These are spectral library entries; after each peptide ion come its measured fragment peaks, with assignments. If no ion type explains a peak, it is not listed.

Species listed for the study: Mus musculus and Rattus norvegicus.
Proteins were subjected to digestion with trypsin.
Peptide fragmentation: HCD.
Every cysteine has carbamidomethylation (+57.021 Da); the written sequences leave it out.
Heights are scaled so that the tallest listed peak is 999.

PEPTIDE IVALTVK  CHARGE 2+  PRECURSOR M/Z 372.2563
129.103 395 y1-H2O
130.087 181 y1-NH3
147.113 383 y1
185.166 999 a2
213.161 180 b2
246.182 317 y2
347.231 268 y3
460.316 114 y4
513.341 62 y5-H2O
531.352 851 y5
630.422 301 y6
Reliability: 0.99

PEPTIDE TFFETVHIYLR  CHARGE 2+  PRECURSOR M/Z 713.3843
102.056 28 immonium E
110.072 112 immonium H
120.082 496 immonium F
136.077 114 immonium Y
158.093 22 y1-NH3
173.130 50 int TV-CO
175.120 201 y1
201.124 42 int TV
221.129 999 a2
223.157 26 int HI-CO
237.136 20 int VH
249.124 495 b2
251.151 36 int HI
267.150 54 int FF-CO
277.120 121 int FE
288.204 63 y2
295.145 44 int FF
338.184 28 int TVH
351.210 73 y5^2+
360.157 100 int FET-H2O
378.170 67 int FET
396.192 70 b3
400.745 23 y6^2+
424.188 26 int FFE
451.268 258 y3
506.786 42 y8-H2O^2+
515.791 33 y8^2+
516.293 35 y8^2+ M+1
525.234 25 b4
564.354 184 y4
589.325 111 y9^2+
608.276 32 b5-H2O
662.858 28 y10^2+
684.385 33 y5-NH3
701.412 490 y5
800.483 209 y6
862.418 34 b7
901.528 368 y7
1012.559 38 y8-H2O
1030.572 346 y8
1159.624 33 y9-H2O
1177.641 406 y9
Reliability: 0.99

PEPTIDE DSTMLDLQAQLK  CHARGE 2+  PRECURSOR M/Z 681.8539
101.072 150 immonium Q
104.054 169 immonium M
129.103 312 y1-H2O
130.087 146 y1-NH3
147.114 279 y1
175.071 106 a2
185.056 87 b2-H2O
200.105 85 int QA
201.125 100 int LD-CO
203.067 87 b2
205.101 204 int TM-CO
215.085 86 int TM-H2O
217.137 106 int ML-CO
229.120 121 int LD
233.097 171 int TM
242.150 122 int LQ
245.132 59 int ML
260.196 224 y2
286.105 999 b3-H2O
304.115 290 b3
313.189 80 int LQA
357.177 111 int DLQ
360.161 107 int MLD
370.245 69 y3-H2O
371.232 63 y3-NH3
388.256 129 y3
417.146 171 b4-H2O
428.216 204 int DLQA
435.157 80 b4
459.293 321 y4
570.331 101 y5-NH3
587.352 202 y5
700.440 318 y6
815.466 737 y7
928.552 594 y8
Reliability: 0.99